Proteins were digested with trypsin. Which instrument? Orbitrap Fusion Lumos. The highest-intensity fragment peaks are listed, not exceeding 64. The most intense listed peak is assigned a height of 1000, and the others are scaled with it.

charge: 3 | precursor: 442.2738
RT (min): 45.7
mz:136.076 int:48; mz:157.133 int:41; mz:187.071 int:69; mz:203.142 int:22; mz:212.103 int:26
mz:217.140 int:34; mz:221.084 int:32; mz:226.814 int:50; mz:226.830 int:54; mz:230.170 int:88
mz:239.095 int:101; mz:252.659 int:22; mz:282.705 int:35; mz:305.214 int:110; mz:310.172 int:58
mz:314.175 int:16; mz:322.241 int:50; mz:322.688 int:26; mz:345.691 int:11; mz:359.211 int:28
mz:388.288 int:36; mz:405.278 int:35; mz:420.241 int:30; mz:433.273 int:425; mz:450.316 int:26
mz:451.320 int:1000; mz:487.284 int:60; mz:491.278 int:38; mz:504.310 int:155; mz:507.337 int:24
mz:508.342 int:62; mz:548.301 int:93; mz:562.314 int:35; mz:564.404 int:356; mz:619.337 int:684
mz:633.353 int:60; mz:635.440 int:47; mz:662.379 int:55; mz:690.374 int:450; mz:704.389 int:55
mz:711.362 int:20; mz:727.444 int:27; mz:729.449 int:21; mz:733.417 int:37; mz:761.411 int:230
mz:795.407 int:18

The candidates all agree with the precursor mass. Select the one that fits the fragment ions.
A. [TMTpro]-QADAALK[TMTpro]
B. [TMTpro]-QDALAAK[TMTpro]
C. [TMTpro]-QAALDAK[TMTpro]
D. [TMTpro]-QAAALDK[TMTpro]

[TMTpro]-QADAALK[TMTpro], choice A. Ion types: b and y; matched: 9 for A, 4 for B, 3 for C and 3 for D.

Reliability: 0.99
Identified fragments: [(451.320, "y1"), (564.404, "y2"), (282.705, "y2^2"), (635.440, "y3"), (433.273, "b1"), (504.310, "b2"), (619.337, "b3"), (690.374, "b4"), (761.411, "b5"), (487.284, "b2-NH3"), (405.278, "a1"), (662.379, "a4"), (733.417, "a5"), (187.071, "AD internal"), (305.214, "cleaved tag")]